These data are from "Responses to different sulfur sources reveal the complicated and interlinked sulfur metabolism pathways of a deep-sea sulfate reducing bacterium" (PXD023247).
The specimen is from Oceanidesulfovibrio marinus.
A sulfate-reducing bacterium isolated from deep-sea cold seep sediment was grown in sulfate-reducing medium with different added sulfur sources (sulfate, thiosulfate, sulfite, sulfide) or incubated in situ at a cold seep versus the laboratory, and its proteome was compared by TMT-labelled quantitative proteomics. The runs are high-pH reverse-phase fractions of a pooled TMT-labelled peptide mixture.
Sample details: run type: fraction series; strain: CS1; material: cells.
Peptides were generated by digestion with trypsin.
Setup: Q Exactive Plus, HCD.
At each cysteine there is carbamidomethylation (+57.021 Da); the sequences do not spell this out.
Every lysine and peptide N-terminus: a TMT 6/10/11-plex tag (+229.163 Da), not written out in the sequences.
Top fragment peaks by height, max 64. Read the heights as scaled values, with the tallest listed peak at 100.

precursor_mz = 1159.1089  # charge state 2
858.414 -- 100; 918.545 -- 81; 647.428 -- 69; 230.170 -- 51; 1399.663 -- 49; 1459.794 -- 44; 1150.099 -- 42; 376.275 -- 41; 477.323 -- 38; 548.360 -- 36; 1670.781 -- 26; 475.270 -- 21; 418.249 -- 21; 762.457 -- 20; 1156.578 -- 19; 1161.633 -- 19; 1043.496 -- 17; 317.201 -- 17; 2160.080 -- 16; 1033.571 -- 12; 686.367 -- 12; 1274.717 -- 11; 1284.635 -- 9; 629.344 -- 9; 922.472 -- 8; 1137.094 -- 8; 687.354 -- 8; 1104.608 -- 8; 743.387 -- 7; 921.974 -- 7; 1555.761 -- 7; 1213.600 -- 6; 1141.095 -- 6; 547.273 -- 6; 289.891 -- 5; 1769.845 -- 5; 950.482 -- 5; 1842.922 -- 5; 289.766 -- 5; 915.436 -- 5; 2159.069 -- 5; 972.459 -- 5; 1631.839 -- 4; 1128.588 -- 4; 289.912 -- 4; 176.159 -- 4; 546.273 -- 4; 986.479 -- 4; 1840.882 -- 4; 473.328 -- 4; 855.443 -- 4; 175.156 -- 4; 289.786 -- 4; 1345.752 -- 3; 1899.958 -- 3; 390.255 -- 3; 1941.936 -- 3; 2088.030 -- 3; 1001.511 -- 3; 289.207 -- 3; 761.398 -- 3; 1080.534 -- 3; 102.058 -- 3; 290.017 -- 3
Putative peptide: STGPGGGDGGALGADGVN(deam)VATK (prob. 99%)
Elemental formula: C91[13C]8H163N25[15N]2O36 | Mass error: +3.0 ppm | Share of listed intensity explained: 89% | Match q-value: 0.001 | Protein match: Outer membrane homotrimeric porin (DQK91_00960, A0A6P1ZL49) | Residues: 91-112 | Measured neutral mass: 2316.203 Da | Order not fixed by the main ion series: P4-G5, G16-V17
What each peak is: 376.275 -> y1, 477.323 -> y2, 548.360 -> y3, 647.428 -> y4, 762.457 -> y5, 918.545 -> y7, 1033.571 -> y8, 1104.608 -> y9, 1161.633 -> y10, 1274.717 -> y11, 1345.752 -> y12, 1459.794 -> y14, 1631.839 -> y16, 1842.922 -> y19, 921.974 -> y19++, 1899.958 -> y20, 950.482 -> y20++, 317.201 -> b1, 418.249 -> b2, 475.270 -> b3, 629.344 -> b5, 686.367 -> b6, 743.387 -> b7, 858.414 -> b8, 915.436 -> b9, 972.459 -> b10, 1043.496 -> b11, 1156.578 -> b12, 1213.600 -> b13, 1284.635 -> b14, 1399.663 -> b15, 1555.761 -> b17, 1670.781 -> b18, 1769.845 -> b19, 1840.882 -> b20, 1941.936 -> b21, 289.207 -> a1, 390.255 -> a2, 1128.588 -> a12, 1150.099 -> precursor-H2O++, 230.170 -> cleaved tag, 922.472 -> y19++ M+1